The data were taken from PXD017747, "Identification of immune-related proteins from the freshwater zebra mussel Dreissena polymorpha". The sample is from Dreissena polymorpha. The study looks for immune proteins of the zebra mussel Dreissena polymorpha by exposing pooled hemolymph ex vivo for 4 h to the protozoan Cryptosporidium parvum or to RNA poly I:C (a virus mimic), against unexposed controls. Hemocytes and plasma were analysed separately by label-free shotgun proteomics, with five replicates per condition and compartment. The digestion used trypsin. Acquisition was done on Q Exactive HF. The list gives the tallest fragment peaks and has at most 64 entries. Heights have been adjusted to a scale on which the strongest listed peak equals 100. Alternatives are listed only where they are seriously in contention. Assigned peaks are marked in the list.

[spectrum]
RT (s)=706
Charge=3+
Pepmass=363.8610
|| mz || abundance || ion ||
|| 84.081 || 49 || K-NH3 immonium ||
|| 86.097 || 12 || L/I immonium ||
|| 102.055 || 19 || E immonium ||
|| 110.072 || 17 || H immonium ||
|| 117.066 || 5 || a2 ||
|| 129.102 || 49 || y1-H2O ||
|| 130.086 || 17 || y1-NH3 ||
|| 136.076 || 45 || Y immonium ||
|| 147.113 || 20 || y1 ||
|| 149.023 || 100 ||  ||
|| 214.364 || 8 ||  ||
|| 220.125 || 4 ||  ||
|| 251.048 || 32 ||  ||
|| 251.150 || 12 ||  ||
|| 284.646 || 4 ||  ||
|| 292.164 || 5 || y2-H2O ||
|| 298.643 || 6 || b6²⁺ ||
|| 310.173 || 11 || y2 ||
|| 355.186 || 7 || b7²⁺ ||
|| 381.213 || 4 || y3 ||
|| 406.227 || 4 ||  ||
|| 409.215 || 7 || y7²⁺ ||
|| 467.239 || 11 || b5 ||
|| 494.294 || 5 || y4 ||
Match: SGKGHELAYK
Estimated probability: 99%
PTMs: none
Precursor error: -0.3 ppm
Protein match: Propionyl-CoA carboxylase alpha chain, mitochondrial (DPMN_138067, A0A9D4JEA1)